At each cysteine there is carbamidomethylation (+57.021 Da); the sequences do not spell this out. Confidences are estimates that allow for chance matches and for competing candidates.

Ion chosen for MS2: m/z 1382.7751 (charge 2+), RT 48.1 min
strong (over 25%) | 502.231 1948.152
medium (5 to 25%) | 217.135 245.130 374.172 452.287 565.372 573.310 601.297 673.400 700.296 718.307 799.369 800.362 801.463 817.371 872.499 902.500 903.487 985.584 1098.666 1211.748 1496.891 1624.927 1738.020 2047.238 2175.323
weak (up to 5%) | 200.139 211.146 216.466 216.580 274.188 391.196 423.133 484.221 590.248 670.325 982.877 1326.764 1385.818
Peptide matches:
1. DTPFEQVPILQIGDLILAQSQAIVR	confident
Mods: none; Monoisotopic mass: 2763.5171 Da; Error: +6.7 ppm; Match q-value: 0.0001; Residues the ladder does not order: D1-E5, P8-I9, I12-G13, S20-I23, V24-R25
Fragment matches: 211.15 internal-PI, 217.14 internal-PF-CO, 245.13 internal-PF, 274.19 y2, 374.17 internal-PFE, 452.29 internal-PILQ, 502.23 internal-PFEQ, 565.37 internal-PILQI, 590.25 b5, 601.30 internal-PFEQV, 673.40 y6, 700.30 b6-H2O, 718.31 b6, 799.37 b7-H2O, 801.46 y7, 817.37 b7, 872.50 y8, 985.58 y9, 1098.67 y10, 1211.75 y11, 1326.76 y12, 1496.89 y14, 1624.93 y15, 1738.02 y16, 1948.15 y18, 2047.24 y19, 2175.32 y20

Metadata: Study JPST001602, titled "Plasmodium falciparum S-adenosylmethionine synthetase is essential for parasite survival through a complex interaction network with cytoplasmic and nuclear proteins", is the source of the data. Recorded for this sample: organism: Plasmodium falciparum; strain: NF54; extract: streptavidin pull-down of biotinylated proteins; method: nanoLC-MS/MS Orbitrap Exploris 480 DDA positive mode. Digestion of the proteins employed trypsin. Which fragmentation method? HCD.